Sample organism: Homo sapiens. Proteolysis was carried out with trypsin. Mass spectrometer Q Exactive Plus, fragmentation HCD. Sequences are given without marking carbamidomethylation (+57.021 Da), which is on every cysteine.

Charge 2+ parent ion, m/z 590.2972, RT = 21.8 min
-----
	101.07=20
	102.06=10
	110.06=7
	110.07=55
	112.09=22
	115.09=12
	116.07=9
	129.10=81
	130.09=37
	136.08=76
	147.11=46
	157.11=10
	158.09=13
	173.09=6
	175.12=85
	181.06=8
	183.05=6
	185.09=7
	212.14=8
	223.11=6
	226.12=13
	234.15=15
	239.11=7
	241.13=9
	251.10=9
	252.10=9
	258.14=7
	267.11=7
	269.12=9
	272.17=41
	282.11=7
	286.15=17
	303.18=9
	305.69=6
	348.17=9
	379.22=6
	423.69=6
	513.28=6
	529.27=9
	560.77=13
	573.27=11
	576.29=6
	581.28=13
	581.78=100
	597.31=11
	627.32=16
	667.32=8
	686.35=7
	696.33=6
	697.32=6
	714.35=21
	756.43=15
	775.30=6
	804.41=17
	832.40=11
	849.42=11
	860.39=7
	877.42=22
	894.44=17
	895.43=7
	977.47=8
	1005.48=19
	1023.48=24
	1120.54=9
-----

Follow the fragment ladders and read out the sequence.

The precursor at m/z 590.2972 with charge 2+ has a neutral mass of 1178.580 Da.

Here is the y series, read from the C-terminus and starting from water plus a proton (19.018):
y1 175.12: +156.10 = R
y2 303.18: +128.06 = Q
y? 667.32: +364.14 = a stretch that the mass alone does not identify
y? 894.44: +227.12 = possibly A + R, or L/I + N, or Q + V (order not shown)
y? 1023.48: +129.04 = E
From: last y ion; to: whole peptide (MH+); difference: 156.11 = R

Reading from the N-terminal end, the b series starts at a proton (1.007):
b2 286.15: +285.14 = possibly E + R, or V + W (order not shown)
b4 513.28: +227.13 = possibly A + R, or L/I + N, or Q + V (order not shown)
b5 627.32: +114.04 = N
b6 714.35: +87.03 = S
b7 877.42: +163.07 = Y
b8 1005.48: +128.06 = Q
Last b -> MH+ - H2O (whole peptide): 156.10 = R

That gives RE[gap 227.13]NSYQR; these steps do not settle the rest.

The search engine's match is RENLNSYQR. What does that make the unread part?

NL weighs 227.127, for the gap of 227.13.
Total: 1178.579 Da calculated, 1178.580 Da from the precursor.

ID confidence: 0.99
Peak identities:
  175.12 y1
  303.18 y2
  667.32 y5
  894.44 y7
  1023.48 y8
  286.15 b2
  513.28 b4
  627.32 b5
  714.35 b6
  877.42 b7
  1005.48 b8
  157.11 y1-H2O
  158.09 y1-NH3
  269.12 b2-NH3
  696.33 b6-H2O
  697.32 b6-NH3
  860.39 b7-NH3
  849.42 a7
  581.28 precursor-H2O(2+)
  581.78 precursor-NH3(2+)
  223.11 internal SY-CO
  251.10 internal SY
  101.07 imm Q
  102.06 imm E
  112.09 imm R-NH3
  136.08 imm Y